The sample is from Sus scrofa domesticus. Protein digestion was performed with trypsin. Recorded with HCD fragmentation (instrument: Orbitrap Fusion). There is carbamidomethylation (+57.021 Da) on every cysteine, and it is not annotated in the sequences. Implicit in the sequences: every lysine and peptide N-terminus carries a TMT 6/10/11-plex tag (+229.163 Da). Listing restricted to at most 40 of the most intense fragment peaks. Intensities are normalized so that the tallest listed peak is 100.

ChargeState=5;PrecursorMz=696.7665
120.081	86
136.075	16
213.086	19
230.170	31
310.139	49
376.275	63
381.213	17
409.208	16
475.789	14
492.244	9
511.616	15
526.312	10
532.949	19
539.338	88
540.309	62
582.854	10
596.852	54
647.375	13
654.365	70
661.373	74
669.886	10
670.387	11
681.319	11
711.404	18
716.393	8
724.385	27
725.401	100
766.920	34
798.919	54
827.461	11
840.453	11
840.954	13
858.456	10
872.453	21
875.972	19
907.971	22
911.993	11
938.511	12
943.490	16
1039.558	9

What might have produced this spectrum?
FSKEEIEQM[Oxidation]FAAFPPDVTGNLDYK, firm, 99%

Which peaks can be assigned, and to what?
y1 = 376.275, y2 = 539.338, y3 = 654.365, y6 = 938.511, y7 = 1039.558, y11 2+ = 724.385, b4 2+ = 475.789, b5 2+ = 540.309, b6 2+ = 596.852, b7 2+ = 661.373, b8 2+ = 725.401, b9 2+ = 798.919, b10 2+ = 872.453, b11 2+ = 907.971, b12 2+ = 943.490, b8-H2O 2+ = 716.393, internal-PD = 213.086, internal-PPD = 310.139, internal-PPDV = 409.208, imm F = 120.081, imm Y = 136.075, whole tag = 230.170

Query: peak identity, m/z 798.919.
The ion b9 2+ gives the peak at m/z 798.919; it corresponds to the first 9 residues (FSKEEIEQM), charge 2+.